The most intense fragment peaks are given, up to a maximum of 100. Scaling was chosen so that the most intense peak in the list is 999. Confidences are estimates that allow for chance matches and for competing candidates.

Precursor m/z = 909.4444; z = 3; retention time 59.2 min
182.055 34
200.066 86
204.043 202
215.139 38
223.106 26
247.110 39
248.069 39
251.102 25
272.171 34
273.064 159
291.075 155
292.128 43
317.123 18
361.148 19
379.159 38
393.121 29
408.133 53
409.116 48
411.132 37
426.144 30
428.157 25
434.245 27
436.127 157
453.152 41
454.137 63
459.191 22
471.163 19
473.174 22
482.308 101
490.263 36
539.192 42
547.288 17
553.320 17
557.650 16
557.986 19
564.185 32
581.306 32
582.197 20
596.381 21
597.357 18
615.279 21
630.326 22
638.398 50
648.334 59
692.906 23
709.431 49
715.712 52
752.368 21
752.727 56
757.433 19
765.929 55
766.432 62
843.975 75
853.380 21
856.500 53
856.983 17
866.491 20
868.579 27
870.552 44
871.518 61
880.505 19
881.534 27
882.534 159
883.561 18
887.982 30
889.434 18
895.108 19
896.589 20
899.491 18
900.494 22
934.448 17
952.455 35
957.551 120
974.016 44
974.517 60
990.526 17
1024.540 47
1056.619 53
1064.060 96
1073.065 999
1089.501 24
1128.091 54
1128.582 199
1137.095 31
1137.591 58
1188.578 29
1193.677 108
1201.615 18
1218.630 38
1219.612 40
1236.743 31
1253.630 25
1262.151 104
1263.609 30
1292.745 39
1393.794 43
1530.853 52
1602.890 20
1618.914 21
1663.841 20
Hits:
1. (carb)-C(cam)SYQPTMEGVHTVHVTFAGVPIPR: 99%
Modifications: carbamylation on the N-terminus and carbamidomethylation on C1
Elemental formula: C120H184N34O35S2
Monoisotopic mass: 2725.3105 Da
Intensity explained: 67%
Bonds covered: 18 of 23
Protein's organism: Homo sapiens
Fragment annotation: 204.043 b1, 223.106 internal-SY-28, 251.102 internal-SY, 272.171 y2, 273.064 b2-18, 291.075 b2, 292.128 internal-YQ, 361.148 internal-SYQ-18, 379.159 internal-SYQ, 426.144 a3, 436.127 b3-18, 454.137 b3, 459.191 internal-PTME, 482.308 y4, 564.185 b4-18, 582.197 b4, 615.279 internal-PTMEGV, 638.398 y6, 709.431 y7, 765.929 y14^2+, 766.432 y14^2+ iso1, 843.975 y16^2+, 856.500 y8, 899.491 y17-18^2+, 957.551 y9, 974.016 y18^2+, 974.517 y18^2+ iso1, 1024.540 y19^2+, 1056.619 y10, 1064.060 y20-18^2+, 1073.065 y20^2+, 1128.091 y21-18^2+, 1128.582 y21-17^2+, 1137.095 y21^2+, 1137.591 y21^2+ iso1, 1193.677 y11, 1218.630 y22^2+, 1253.630 y23-17^2+, 1262.151 y23^2+, 1292.745 y12, 1393.794 y13, 1530.853 y14

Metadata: The material is from Homo sapiens. Sample details: strain: BT-474; material: cultured breast cancer cells; extract: full proteome, hydrophilic strong anion exchange fractionation; fraction: 6. Digestion enzyme: trypsin. Fragmented using HCD.